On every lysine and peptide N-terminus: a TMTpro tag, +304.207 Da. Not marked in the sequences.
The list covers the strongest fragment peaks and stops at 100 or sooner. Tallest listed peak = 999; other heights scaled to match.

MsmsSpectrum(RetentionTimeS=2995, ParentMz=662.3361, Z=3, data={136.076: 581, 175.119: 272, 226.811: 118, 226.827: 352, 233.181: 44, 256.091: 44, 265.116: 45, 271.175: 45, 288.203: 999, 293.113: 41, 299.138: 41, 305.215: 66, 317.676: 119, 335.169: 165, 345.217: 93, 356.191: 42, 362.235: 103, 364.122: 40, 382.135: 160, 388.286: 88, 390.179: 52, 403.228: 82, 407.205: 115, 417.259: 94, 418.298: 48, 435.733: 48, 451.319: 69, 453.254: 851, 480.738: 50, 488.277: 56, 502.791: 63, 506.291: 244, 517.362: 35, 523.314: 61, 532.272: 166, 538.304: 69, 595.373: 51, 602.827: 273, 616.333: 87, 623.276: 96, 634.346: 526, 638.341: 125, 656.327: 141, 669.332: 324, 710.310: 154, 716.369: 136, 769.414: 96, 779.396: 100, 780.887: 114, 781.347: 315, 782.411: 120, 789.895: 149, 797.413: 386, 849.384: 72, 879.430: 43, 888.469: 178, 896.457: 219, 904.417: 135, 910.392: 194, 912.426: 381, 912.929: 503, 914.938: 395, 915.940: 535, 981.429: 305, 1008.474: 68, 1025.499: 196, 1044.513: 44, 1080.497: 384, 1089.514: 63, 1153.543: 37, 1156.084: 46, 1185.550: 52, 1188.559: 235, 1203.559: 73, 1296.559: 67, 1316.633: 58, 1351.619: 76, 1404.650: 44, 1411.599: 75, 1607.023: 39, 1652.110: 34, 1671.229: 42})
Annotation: 175.119: y1 | 407.205: y3 | 623.276: y5 | 710.310: y6 | 781.347: y7 | 910.392: y8 | 981.429: y9 | 1080.497: y10 | 1296.559: y12 | 1411.599: y13 | 418.298: b1 | 345.217: b3^2 | 453.254: b5^2 | 502.791: b6^2 | 538.304: b7^2 | 602.827: b8^2 | 638.341: b9^2 | 789.895: b12^2 | 390.179: y3-17 | 888.469: b5-17 | 716.369: b11-18^2 | 780.887: b12-18^2 | 656.327: precursor-18^3 | 305.215: intact tag
Leading candidate: IRDTDVAQ(+0.98)ASSEMTR (0.99)
Calculated monoisotopic mass: 1983.9856 Da | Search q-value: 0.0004 | Measured neutral mass: 1983.986 Da

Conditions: Enzyme: trypsin. Analysis was carried out on Orbitrap Fusion Lumos.